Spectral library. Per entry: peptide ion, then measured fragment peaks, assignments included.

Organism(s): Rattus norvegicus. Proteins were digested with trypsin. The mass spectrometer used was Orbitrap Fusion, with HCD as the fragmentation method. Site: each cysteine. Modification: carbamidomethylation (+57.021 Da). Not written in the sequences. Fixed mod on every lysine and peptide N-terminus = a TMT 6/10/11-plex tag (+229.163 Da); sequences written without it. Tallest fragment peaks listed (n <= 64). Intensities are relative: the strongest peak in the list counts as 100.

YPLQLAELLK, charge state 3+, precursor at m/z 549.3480
120.081 : 4.1
157.134 : 3.0 = internal LA-CO
173.092 : 2.7 = internal AE-CO
175.119 : 3.2
175.156 : 1.8
181.591 : 2.6
183.149 : 2.7 = internal PL-CO
184.060 : 2.0
185.128 : 4.9 = internal LA
188.160 : 1.6
197.128 : 3.8
199.180 : 2.3
201.087 : 8.8 = internal AE
211.144 : 1.8 = internal PL
215.139 : 4.0
230.170 : 32.4 = whole tag
231.649 : 4.6
245.647 : 9.1
248.181 : 4.7
288.191 : 7.0
302.189 : 8.3
310.703 : 3.3
314.171 : 3.5 = internal LAE
317.202 : 2.7
329.239 : 2.5
331.253 : 1.6
339.203 : 5.4 = internal PLQ
365.239 : 9.9 = a1
366.218 : 20.1
375.272 : 1.9
376.276 : 74.8 = y1
386.261 : 8.9
392.231 : 2.7
393.234 : 73.2 = b1
400.764 : 15.3
422.761 : 8.1
443.283 : 2.1
457.306 : 2.3
458.281 : 2.2
464.272 : 1.6
475.343 : 2.6
477.303 : 1.6
488.358 : 2.7
489.360 : 72.8 = y2
490.287 : 9.5 = b2
506.320 : 1.6
521.329 : 8.1
575.376 : 8.6 = a3
602.369 : 2.2
602.444 : 25.8 = y3
603.371 : 58.9 = b3
620.397 : 6.9
703.434 : 10.3 = a4
713.476 : 5.0 = y4-H2O
730.427 : 3.2
731.429 : 100.0 = b4
731.485 : 25.3 = y4
738.471 : 1.6
802.523 : 11.8 = y5
816.518 : 2.6 = a5
844.512 : 15.7 = b5
915.550 : 10.3 = b6
915.611 : 3.8 = y6
1044.592 : 13.7 = b7
How sure: confident